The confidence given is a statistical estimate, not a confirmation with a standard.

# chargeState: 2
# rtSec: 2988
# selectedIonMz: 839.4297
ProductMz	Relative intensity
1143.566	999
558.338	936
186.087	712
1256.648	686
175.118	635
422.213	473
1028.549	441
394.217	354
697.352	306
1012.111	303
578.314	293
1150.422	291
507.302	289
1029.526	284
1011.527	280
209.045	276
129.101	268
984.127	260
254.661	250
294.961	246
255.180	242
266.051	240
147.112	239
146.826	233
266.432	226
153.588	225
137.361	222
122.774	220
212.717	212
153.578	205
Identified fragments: [(175.118, "y1"), (186.087, "b2"), (394.217, "a4"), (422.213, "b4"), (558.338, "y5"), (697.352, "y13++"), (1011.527, "y10-NH3"), (1028.549, "y10"), (1143.566, "y11"), (1256.648, "y12")]
Rank 1: GQVHLDQGAVDALAQR
Probability correct: 90%
Mods: none
Precursor mass error: -8.7 ppm
Share of listed intensity explained: 54%
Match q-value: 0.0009
Species: Nitrospira moscoviensis
Measured neutral mass: 1676.845 Da
Order taken from the database: G1-Q2, Q7-D11, A12-Q15

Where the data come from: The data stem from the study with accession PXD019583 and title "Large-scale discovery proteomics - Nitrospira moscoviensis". In terms of species, the sample is from Nitrospira moscoviensis. Sample details: run type: fraction series; strain: M-1; genome: NZ_CP011801.1; material: cells; medium: NOB mineral salts medium with nitrite; setting: membrane bioreactor, steady state; extract: soluble protein fraction, high pH reversed-phase fractionated; fraction: high pH fraction 3. Proteolysis was carried out with trypsin. Mass spectrometer: Q Exactive.